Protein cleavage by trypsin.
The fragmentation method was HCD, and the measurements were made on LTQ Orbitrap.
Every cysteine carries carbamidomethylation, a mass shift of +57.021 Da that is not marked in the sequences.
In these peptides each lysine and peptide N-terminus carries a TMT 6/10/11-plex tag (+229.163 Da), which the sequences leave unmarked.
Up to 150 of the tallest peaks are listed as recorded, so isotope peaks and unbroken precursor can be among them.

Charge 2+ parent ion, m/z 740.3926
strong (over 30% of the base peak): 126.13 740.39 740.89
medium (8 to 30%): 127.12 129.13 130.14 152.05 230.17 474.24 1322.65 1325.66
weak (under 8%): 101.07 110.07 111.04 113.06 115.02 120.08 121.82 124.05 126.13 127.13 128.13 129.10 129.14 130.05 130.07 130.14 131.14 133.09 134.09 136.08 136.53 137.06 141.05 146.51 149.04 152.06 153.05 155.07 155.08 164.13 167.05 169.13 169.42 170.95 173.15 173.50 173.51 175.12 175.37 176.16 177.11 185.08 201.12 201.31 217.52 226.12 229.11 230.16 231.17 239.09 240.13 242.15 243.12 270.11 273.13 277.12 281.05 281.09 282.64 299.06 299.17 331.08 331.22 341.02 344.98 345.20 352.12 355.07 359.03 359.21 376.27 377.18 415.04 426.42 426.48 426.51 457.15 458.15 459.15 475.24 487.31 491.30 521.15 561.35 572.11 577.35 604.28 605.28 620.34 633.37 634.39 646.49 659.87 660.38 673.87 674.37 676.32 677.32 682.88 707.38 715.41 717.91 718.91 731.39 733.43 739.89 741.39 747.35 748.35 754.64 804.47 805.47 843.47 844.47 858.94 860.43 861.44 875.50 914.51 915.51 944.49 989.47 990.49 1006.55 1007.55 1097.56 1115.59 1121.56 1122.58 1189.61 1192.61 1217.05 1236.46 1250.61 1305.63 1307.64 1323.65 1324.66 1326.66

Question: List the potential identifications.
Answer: EDMAALEKD
Chance of being right: 99%

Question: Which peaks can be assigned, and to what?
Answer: 126.13: tag reporter, 126.13: tag reporter, 127.12: tag reporter, 127.13: tag reporter, 128.13: tag reporter, 129.13: tag reporter, 129.14: tag reporter, 130.14: tag reporter, 130.14: tag reporter, 131.14: tag reporter, 230.17: intact tag, 231.17: intact tag isotope, 331.22: a1, 359.21: b1, 474.24: b2, 475.24: b2 isotope, 491.30: y2, 605.28: b3, 620.34: y3, 673.87: b8++, 674.37: b8++ isotope, 676.32: b4, 677.32: b4 isotope, 731.39: precursor-H2O++, 733.43: y4, 740.39: precursor++, 740.89: precursor++ isotope, 741.39: precursor++ 2nd isotope, 747.35: b5, 748.35: b5 isotope, 804.47: y5, 805.47: y5 isotope, 860.43: b6, 861.44: b6 isotope, 875.50: y6, 989.47: b7, 1006.55: y7, 1007.55: y7 isotope, 1121.56: y8, 1122.58: y8 isotope